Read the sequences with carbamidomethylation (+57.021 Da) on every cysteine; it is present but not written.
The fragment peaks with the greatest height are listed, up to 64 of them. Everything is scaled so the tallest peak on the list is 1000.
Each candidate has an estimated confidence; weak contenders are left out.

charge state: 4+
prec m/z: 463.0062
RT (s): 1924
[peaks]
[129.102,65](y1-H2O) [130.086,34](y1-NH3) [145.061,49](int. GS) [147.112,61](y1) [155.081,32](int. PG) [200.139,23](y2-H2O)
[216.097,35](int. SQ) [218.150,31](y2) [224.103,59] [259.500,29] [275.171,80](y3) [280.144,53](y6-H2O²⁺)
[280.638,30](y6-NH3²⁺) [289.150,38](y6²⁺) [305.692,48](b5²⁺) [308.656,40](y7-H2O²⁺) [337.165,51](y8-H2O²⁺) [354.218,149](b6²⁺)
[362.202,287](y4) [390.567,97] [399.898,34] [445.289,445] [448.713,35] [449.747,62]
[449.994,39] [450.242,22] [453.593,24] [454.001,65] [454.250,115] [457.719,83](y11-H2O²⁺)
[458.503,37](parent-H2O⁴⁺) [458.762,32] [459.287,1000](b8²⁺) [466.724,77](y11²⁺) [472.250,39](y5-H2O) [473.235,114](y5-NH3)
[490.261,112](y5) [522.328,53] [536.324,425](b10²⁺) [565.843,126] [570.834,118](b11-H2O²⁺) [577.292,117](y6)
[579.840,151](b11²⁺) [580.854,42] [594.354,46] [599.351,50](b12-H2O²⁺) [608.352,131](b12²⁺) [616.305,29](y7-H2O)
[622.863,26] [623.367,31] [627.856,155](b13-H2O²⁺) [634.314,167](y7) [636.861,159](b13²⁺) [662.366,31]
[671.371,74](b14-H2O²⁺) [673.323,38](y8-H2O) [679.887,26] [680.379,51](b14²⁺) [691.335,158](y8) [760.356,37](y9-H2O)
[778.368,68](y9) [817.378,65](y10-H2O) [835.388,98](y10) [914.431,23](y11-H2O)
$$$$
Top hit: RLPSRPPLPGSGGSQSGAK
Confidence in the match: almost certain
Alternatives: none close
PTMs: none; Calculated monoisotopic mass: 1847.9966 Da; Matched intensity: 76%; Species: Homo sapiens; Precursor neutral mass: 1847.996 Da; Residues the ladder does not order: R1-R5, P7-L8

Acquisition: Sample from Homo sapiens. Frag. method: HCD.